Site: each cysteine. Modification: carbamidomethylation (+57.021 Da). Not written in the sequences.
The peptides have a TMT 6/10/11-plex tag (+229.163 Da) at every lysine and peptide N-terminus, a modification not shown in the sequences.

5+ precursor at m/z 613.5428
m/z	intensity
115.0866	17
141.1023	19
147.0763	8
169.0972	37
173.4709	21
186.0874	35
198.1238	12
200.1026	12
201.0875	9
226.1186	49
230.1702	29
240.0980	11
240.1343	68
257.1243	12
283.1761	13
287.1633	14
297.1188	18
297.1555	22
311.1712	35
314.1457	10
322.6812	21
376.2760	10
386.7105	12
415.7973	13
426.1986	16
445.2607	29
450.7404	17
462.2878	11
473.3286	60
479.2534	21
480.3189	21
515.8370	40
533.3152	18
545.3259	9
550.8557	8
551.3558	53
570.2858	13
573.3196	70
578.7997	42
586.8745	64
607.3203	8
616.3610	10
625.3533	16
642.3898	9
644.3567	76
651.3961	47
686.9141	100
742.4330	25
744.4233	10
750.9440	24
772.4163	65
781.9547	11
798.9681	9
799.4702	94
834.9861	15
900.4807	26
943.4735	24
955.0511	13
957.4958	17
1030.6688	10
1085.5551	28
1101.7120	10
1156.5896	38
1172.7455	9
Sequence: SQQAQQGQAPAAAPQAEAAAEKPK (high, 99%)
PTMs: only the fixed ones
Formula: C123[13C]12H222N35[15N]3O42
Mass error: +1.9 ppm
Observed mass: 3062.678 Da
Peak assignments: 376.2760 (y1), 473.3286 (y2), 415.7973 (y3++), 480.3189 (y4++), 1030.6688 (y5), 515.8370 (y5++), 1101.7120 (y6), 551.3558 (y6++), 1172.7455 (y7), 586.8745 (y7++), 651.3961 (y8++), 686.9141 (y9++), 750.9440 (y10++), 799.4702 (y11++), 533.3152 (y11+++), 834.9861 (y12++), 445.2607 (b2), 573.3196 (b3), 644.3567 (b4), 772.4163 (b5), 900.4807 (b6), 957.4958 (b7), 1085.5551 (b8), 1156.5896 (b9), 642.3898 (y8-H2O++), 742.4330 (y10-NH3++), 545.3259 (a3), 616.3610 (a4), 744.4233 (a5), 141.1023 (AP-CO internal), 169.0972 (AP internal), 186.0874 (QG internal), 198.1238 (PQ-CO internal), 200.1026 (QA internal), 201.0875 (AE internal), 226.1186 (PQ internal), 240.1343 (APA internal), 257.1243 (QQ internal), 297.1555 (QAP internal), 311.1712 (APAA internal), 314.1457 (QQG internal), 426.1986 (PQAE internal), 230.1702 (whole tag)

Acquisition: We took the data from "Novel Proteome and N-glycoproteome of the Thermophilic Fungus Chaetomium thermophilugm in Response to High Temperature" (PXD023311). Organism(s): Thermochaetoides thermophila. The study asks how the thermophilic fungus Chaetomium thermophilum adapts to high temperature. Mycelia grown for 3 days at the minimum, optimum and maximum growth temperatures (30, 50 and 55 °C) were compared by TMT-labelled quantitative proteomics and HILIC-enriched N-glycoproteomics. Recorded for this sample: strain: CGMCC 3.17990; material: mycelium; medium: CCM medium; time: 3 days growth; temperature: 30, 50 and 55 °C mixed in one TMT set; fraction: 1. Protease: trypsin. Spectra were acquired by HCD fragmentation; the instrument was Q Exactive Plus.